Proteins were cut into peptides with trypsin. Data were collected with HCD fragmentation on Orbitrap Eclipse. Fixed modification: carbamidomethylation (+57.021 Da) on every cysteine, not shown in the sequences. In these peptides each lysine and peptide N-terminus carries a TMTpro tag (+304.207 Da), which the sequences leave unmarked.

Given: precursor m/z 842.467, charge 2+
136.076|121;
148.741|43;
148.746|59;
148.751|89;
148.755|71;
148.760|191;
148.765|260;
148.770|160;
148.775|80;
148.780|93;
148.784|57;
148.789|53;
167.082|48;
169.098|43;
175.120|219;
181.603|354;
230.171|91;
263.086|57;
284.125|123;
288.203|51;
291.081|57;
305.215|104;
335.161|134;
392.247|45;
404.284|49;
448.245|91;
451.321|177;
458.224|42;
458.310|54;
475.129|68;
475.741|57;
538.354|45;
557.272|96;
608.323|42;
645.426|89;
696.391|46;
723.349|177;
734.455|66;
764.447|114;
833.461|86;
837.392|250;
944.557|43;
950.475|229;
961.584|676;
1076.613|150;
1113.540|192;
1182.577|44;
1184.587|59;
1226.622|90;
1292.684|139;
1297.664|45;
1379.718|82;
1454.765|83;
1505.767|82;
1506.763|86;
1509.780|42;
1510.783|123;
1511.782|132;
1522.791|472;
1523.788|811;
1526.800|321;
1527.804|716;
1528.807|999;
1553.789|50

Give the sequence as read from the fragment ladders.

The neutral mass calculated from the precursor m/z 842.467 and charge 2+ is 1682.919 Da.

Series: y; read from: C-terminus; start: water plus a proton (19.018):
y1 175.120: +156.102 = R
y2 288.203: +113.083 = L/I
y4 458.310: +170.107 = perhaps A + V, or G + L/I (order unknown)
y6 734.455: +276.145 = perhaps L/I + Y (order unknown)
y8 961.584: +227.129 = perhaps A + R, or L/I + N, or Q + V (order unknown)
y9 1076.613: +115.029 = D
y11 1292.684: +216.071 = perhaps D + T, or E + S (order unknown)
Subtracting the last y ion from MH+: 391.24 = S with the terminal +304.21

b series | from N-terminus | start H+ (1.007):
b1 392.247: +391.240 = S with the terminal +304.21
b3 608.323: +216.076 = perhaps D + T, or E + S (order unknown)
b4 723.349: +115.026 = D
b5 837.392: +114.043 = N
b6 950.475: +113.083 = L/I
b7 1113.540: +163.065 = Y
b8 1226.622: +113.082 = L/I
b9 1297.664: +71.042 = A
Delta (MH+ - H2O - last b): 368.25 = a gap that this step does not resolve

Between the cleavages of b 1297.664 and y 288.203, by the precursor mass: 99.07 = V

Combined: S{216.076}DNLYLAVLR. These steps give only the mass of each gap. L is written for L/I.

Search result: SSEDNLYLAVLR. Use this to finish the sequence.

SE accounts for the 216.076 gap (calc. 216.075).
Peptide mass: 1682.916 Da (calculated).

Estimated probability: 99%
Assigned peaks:
- 136.08: Y immonium
- 175.12: y1
- 288.20: y2
- 305.22: cleaved tag
- 392.25: b1
- 458.31: y4
- 608.32: b3
- 723.35: b4
- 734.46: y6
- 833.46: p-H2O^2+
- 837.39: b5
- 944.56: y8-NH3
- 950.48: b6
- 961.58: y8
- 1076.61: y9
- 1113.54: b7
- 1226.62: b8
- 1292.68: y11
- 1297.66: b9